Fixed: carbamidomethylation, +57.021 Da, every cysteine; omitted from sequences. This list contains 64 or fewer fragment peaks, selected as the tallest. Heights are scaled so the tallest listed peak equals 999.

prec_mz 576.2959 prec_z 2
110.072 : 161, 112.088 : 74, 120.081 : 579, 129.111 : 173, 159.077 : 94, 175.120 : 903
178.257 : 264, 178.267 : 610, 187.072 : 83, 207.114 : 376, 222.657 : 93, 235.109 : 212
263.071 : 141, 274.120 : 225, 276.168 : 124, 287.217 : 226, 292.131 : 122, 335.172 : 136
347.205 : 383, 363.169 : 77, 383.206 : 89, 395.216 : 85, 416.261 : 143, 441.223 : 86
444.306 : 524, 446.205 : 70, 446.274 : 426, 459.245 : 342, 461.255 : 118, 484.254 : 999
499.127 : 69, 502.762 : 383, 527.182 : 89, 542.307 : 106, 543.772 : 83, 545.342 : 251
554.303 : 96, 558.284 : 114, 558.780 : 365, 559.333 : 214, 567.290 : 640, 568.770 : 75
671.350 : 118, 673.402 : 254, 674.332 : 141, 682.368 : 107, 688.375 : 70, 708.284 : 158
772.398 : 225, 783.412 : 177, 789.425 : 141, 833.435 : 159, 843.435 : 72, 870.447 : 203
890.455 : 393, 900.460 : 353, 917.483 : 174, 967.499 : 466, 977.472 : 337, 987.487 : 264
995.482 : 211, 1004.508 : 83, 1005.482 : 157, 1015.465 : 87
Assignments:
175.120	y1 +R
444.306	y3 +IR
559.333	y4 +D
688.375	y5 +E
789.425	y6 +T
395.216	y6++
917.483	y8 +GA
459.245	y8++
1004.508	y9 +S
502.762	y9++
235.109	b2 +FS
292.131	b3 +G
363.169	b4 +A
708.284	b7 +TED
977.472	b9 +IR
542.307	y4-NH3
671.350	y5-NH3
772.398	y6-NH3
843.435	y7-NH3
900.460	y8-NH3
987.487	y9-NH3
274.120	b3-H2O
446.205	b5-H2O
207.114	a2
335.172	a4
567.290	p-H2O++
112.088	Imm-R-NH3
120.081	Imm-F
Call: FSGATEDIRR
Chance of being right: 99%
Could also be: none close
Calculated mass: 1150.5731 Da
Mass error: +3.6 ppm
Cleavages seen: 8 of 9
Organism: Rhizobium etli
Observed mass: 1150.577 Da
Order taken from the database: I8-R9
Another precursor seems to contribute: M(+15.99)DGCQVVATR (2+), giving b2 263.071, y2 276.168, y3 347.205, y4 446.274, y5 545.342, y6 673.402, y7 833.435, y8 890.455, y9 1005.482

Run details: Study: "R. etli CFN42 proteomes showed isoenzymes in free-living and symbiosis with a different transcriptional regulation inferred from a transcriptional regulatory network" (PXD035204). Biological source: Rhizobium etli CFN 42. Comparative proteomics of Rhizobium etli CFN42 grown free-living for 6 h in ammonium-succinate minimal medium versus bacteroids isolated from Phaseolus vulgaris nodules at 18 days post-inoculation. Protein profiles were used to identify condition-specific isoenzymes and to infer transcriptional regulatory networks for each state. Recorded for this sample: strain: CFN42; material: bacteroids from root nodules; setting: symbiosis with Phaseolus vulgaris; time: 18 days post-inoculation. The proteins had been digested by trypsin. The mass spectrometer used was LTQ, with HCD as the fragmentation method.